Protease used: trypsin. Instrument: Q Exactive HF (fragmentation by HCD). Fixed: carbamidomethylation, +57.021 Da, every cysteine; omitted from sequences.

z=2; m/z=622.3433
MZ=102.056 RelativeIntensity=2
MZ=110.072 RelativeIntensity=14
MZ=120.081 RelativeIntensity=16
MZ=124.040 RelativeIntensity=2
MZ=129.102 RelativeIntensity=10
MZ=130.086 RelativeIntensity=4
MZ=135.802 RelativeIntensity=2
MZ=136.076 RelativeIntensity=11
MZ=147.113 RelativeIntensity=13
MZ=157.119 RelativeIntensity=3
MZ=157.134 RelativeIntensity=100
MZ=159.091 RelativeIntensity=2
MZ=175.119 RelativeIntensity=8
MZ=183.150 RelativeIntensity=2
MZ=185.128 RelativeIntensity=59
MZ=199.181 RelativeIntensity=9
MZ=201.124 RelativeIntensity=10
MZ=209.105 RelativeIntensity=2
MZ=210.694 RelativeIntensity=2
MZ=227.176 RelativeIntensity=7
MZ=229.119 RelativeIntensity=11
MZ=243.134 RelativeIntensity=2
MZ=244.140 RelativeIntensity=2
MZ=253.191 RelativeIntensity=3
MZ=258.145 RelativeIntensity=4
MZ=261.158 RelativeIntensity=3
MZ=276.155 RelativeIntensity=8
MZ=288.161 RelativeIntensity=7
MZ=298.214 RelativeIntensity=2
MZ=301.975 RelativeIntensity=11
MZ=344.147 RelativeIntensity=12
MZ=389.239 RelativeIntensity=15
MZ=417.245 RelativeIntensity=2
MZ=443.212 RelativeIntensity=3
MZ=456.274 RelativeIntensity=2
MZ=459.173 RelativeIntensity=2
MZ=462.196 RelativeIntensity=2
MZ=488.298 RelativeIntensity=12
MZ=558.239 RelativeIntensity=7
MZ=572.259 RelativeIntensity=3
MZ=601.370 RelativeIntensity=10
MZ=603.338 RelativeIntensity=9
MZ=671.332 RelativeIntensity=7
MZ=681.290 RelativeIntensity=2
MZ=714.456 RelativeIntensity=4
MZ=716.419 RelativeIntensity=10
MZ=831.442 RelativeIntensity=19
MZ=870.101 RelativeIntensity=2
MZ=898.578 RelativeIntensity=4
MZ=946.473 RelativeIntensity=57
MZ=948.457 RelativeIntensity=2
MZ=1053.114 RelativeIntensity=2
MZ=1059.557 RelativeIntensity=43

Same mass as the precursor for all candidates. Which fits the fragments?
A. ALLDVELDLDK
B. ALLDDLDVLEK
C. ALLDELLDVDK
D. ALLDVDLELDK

Best fit: B
In terms of matched b and y ions, the counts are 7 for A, 10 for B, 6 for C and 6 for D.

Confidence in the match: 0.99
Explained peaks: 102.056 -> imm E; 129.102 -> y1-18; 130.086 -> y1-17; 147.113 -> y1; 157.134 -> a2; 185.128 -> b2; 199.181 -> int(LL-28); 201.124 -> int(LD-28); 227.176 -> int(LL); 229.119 -> int(LD); 243.134 -> int(LE); 258.145 -> y2-18; 276.155 -> y2; 298.214 -> b3; 344.147 -> int(LDD); 389.239 -> y3; 443.212 -> int(DLDV); 459.173 -> int(DDLD); 603.338 -> y5; 716.419 -> y6; 831.442 -> y7; 946.473 -> y8; 1059.557 -> y9